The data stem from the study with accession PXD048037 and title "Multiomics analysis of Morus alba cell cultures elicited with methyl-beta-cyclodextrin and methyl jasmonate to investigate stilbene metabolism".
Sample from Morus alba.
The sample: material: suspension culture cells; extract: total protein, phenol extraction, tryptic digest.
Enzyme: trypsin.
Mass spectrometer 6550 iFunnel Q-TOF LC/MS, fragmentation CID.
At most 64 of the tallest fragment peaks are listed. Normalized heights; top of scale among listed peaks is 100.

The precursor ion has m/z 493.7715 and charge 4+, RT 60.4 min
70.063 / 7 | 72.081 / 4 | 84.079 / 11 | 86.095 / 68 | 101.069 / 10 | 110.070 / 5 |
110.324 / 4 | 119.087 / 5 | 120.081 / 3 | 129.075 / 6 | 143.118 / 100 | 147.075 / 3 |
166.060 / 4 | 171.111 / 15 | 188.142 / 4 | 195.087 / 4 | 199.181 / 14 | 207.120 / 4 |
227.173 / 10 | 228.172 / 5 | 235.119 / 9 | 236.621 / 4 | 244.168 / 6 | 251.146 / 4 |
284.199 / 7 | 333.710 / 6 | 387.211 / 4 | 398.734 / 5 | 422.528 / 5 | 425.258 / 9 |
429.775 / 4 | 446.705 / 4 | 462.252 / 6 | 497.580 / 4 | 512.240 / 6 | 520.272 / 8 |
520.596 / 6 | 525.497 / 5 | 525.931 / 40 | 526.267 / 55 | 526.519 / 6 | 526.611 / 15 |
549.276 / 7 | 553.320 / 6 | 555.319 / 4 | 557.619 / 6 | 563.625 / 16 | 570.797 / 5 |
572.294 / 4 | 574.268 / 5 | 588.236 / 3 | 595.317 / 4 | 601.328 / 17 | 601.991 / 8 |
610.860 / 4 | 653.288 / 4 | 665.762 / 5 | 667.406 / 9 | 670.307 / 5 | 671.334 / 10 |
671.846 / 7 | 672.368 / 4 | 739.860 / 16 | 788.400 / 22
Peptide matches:
1) GLLLPHTTTDQELQHLR (prob. 99%)
Calculated monoisotopic mass: 1971.0538 Da
Error: +1.6 ppm
Bonds covered: 9 of 16
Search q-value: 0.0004
Source protein: Eukaryotic translation initiation factor 6 (EIF6, W9RQ79)
Residues: 238-254
Observed mass: 1971.057 Da
Identified fragments: immonium P at 70.063; immonium L/I at 86.095; immonium Q at 101.069; immonium H at 110.070; a2 at 143.118; b2 at 171.111; internal LL-CO at 199.181; internal LL at 227.173; internal PH at 235.119; internal HL at 251.146; b3 at 284.199; y5(2+) at 333.710; y3 at 425.258; y7(2+) at 462.252; y13(3+) at 525.931; y13(3+)+i at 526.267; y4 at 553.320; y14(3+) at 563.625; y15(3+) at 601.328; internal PHTTTD at 653.288; y11(2+) at 671.334; y12(2+) at 739.860; y13(2+) at 788.400